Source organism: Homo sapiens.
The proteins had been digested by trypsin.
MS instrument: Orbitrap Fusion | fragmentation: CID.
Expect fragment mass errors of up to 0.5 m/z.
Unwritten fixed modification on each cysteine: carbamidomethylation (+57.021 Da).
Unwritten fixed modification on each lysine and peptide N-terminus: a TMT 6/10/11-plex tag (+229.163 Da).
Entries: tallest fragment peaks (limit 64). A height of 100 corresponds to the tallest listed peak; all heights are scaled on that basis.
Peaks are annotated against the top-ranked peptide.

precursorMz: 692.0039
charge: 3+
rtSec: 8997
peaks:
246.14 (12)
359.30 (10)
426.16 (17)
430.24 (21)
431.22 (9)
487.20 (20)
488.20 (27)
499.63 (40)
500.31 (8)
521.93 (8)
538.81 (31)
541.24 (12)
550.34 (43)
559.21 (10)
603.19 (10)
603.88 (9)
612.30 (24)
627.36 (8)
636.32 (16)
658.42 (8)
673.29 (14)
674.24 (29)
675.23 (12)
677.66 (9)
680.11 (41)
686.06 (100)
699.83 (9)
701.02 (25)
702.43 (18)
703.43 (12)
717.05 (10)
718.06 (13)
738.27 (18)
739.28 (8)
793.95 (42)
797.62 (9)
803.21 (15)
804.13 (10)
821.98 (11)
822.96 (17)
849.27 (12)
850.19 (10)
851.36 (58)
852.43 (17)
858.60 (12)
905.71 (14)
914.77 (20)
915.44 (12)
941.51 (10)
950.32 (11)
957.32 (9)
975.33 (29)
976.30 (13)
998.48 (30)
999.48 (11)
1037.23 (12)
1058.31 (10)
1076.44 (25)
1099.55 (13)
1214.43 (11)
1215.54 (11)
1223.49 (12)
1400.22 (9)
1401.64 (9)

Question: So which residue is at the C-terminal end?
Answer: That is arginine (R).

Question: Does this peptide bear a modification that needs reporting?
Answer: Modifications to report: none.

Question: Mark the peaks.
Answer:
y2 246.14
y4 430.24
y9 2+ 488.20
b6 2+ 499.63
y10 2+ 538.81
y5-H2O 541.24
b7 2+ 550.34
y5 559.21
y11-H2O 2+ 603.19
y11 2+ 612.30
b9-H2O 2+ 627.36
b9 2+ 636.32
y6 674.24
y6 M+1 675.23
p-H2O 3+ 686.06
b10 2+ 701.02
b4 738.27
b4 M+1 739.28
y7 803.21
y7 M+1 804.13
b12 2+ 822.96
b13-H2O 2+ or y15-H2O 2+ 849.27
b5 851.36
b5 M+1 852.43
y15 2+ or b13 2+ 858.60
b14 2+ 914.77
b15-H2O 2+ 941.51
b15 2+ 950.32
y9-H2O 957.32
y9 975.33
y9 M+1 976.30
b6 998.48
b6 M+1 999.48
y10 1076.44
b7 1099.55
b8 1214.43
y11 1223.49

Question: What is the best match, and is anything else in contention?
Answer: EMTFIFTDGEDEALAR
Confidence: confident
Lower-ranked matches: none in contention

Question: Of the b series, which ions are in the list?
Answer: b4, b5, b6, b7, b8, b9, b10, b12, b14 and b15.

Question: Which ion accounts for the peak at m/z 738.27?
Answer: The ion b4 accounts for m/z 738.27: the first 4 residues (EMTF), charge 1+.

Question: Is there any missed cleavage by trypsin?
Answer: No missed cleavages.

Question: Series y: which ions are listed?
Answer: y2, y4, y5, y6, y7, y9, y10 and y11.